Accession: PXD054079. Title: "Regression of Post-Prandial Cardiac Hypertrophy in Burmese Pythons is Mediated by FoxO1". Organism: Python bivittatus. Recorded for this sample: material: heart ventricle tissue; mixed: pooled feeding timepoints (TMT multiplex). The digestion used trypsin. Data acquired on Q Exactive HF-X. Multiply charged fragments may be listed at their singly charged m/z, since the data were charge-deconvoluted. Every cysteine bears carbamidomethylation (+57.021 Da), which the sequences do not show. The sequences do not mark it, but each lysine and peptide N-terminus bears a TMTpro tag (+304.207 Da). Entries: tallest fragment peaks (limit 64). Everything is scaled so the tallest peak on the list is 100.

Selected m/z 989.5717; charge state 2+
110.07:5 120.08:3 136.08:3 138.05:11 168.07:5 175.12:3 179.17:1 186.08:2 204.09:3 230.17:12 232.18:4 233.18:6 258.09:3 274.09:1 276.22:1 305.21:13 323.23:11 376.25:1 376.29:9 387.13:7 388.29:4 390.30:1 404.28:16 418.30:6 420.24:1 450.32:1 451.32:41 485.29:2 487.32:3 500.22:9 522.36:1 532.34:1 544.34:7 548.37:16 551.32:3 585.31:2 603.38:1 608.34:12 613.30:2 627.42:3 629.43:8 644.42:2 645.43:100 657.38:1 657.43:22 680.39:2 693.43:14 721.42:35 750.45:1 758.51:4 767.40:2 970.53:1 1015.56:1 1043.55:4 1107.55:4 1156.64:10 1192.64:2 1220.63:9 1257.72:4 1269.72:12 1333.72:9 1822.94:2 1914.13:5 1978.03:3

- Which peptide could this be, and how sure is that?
  VM[Oxidation]GIPCELIPPK
Probability: 0.99
Not ruled out: none close

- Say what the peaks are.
  y3 (645.43), y1 (451.32), b4 (721.42), b4-CH4SO (657.43), y2 (548.37), b1 (404.28), a4 (693.43), intact tag (305.21), b3 (608.34), b9-CH4SO (1269.72), b8-CH4SO (1156.64), internal IPCE (500.22), b9 (1333.72), a1 (376.29), b8 (1220.63), internal PCE (387.13), b3-CH4SO (544.34), b7-CH4SO (1043.55), y8 (1257.72), y4 (758.51), b7 (1107.55), y3-H2O (627.42), b2 (551.32), internal PC (258.09), b2-CH4SO (487.32), internal PCELI (613.30), a8 (1192.64)

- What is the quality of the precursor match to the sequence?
  Referenced to the computed m/z of 989.5717, the error is 0.0 ppm.

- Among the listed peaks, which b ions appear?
  b1, b2, b3, b4, b7, b8 and b9.